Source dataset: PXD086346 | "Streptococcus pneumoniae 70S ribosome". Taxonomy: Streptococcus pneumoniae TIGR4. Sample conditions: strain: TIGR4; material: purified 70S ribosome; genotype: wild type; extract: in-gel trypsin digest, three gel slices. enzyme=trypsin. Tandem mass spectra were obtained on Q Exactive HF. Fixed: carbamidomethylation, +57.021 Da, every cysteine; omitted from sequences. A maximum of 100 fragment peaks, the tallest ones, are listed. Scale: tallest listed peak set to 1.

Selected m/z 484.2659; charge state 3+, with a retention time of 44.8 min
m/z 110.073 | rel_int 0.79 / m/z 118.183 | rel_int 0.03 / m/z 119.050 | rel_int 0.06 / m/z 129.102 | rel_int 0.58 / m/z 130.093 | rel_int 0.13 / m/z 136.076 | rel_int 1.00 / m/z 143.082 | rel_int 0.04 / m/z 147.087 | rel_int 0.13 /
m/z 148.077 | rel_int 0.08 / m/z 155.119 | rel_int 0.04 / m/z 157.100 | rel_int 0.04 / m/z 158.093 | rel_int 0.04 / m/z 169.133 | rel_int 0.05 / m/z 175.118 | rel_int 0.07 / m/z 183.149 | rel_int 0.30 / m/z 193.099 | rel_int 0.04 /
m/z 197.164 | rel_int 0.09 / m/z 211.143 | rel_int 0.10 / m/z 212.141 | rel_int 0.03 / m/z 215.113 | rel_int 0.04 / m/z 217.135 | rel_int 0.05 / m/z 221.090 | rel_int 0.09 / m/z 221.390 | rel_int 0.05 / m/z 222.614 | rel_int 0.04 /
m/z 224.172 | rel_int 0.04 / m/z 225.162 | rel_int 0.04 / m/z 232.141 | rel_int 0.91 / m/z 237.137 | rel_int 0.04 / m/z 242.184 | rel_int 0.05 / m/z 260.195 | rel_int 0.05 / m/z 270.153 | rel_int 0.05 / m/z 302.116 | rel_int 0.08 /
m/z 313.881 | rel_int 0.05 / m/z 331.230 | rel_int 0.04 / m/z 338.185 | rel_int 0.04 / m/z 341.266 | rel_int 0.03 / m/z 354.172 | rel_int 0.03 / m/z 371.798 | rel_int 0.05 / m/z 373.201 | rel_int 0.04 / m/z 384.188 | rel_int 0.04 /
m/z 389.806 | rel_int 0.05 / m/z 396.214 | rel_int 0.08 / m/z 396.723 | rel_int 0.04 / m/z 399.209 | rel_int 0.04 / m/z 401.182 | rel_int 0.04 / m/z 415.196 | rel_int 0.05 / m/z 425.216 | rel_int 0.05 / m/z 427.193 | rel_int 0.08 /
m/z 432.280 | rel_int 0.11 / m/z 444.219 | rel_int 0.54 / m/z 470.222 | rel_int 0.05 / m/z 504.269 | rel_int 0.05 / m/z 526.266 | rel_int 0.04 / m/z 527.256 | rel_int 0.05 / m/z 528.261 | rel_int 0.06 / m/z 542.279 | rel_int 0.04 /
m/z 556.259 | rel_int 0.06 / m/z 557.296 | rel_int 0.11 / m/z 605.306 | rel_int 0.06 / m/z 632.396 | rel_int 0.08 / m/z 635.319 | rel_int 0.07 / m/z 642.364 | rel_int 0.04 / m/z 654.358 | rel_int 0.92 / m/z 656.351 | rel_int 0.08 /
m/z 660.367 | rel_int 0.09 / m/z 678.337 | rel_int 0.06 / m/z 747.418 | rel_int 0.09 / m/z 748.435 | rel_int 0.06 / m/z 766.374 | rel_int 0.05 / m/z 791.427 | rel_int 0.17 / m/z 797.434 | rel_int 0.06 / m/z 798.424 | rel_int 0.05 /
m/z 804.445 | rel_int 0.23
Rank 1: KLMSTVHPLPDGR - 0.99
Chemical formula: C63H107N19O18S | Calculated mass: 1449.7762 Da | Error: -0.2 ppm | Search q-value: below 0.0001 | Protein match: P-type Ca(2+) transporter (SP_1551, A0A0H2UQU8) | Residues: 446-458 | Order not fixed by the main ion series: K1-L2, M3-V6, P10-D11
Peak assignments: Imm-H (110.07) | y1-17 (158.09) | y1 (175.12) | internal-PL-28 (183.15) | internal-PL (211.14) | y2-17 (215.11) | y4^2 (222.61) | b2-18 (224.17) | b2-17 (225.16) | y2 (232.14) | b2 (242.18) | y5-18^2 (270.15) | y7^2 (396.21) | internal-STVH (425.22) | y4-17 (427.19) | y4 (444.22) | y5 (557.30) | y11^2 (605.31) | b6-18 (642.36) | y6 (654.36) | b6 (660.37) | y7 (791.43) | b7 (797.43)